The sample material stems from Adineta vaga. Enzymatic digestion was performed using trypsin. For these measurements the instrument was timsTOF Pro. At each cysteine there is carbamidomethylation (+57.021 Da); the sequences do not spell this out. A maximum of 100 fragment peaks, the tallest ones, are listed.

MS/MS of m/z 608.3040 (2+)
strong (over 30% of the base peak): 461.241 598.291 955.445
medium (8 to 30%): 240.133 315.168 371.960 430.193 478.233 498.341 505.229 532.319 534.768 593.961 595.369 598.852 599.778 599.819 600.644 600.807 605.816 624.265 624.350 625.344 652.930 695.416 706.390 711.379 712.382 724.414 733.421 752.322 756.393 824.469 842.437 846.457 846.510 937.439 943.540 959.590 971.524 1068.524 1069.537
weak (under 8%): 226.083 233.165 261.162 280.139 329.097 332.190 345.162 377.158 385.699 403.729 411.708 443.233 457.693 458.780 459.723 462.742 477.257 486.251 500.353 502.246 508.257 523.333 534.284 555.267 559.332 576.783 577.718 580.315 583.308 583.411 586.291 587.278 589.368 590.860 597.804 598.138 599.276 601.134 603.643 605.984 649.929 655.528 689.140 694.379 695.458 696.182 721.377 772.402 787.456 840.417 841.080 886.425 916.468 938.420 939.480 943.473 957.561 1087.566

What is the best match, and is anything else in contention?
FLDELHEQGK
Confidence: firm, 99%

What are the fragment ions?
y8 at 955.445, y5 at 598.291, y4 at 461.241, y9 2+ at 534.768, y8-H2O at 937.439, y9 at 1068.524, b4 at 505.229, y3-NH3 at 315.168, y6 at 711.379, y8 2+ at 478.233, a2 at 233.165, y8-NH3 at 938.420, y3 at 332.190, y4-H2O at 443.233, b2 at 261.162, y7 at 840.417, y7-H2O 2+ at 411.708

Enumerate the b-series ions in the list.
b2 and b4.

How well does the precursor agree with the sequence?
Since the calculated m/z is 608.3039, the error works out to +0.2 ppm.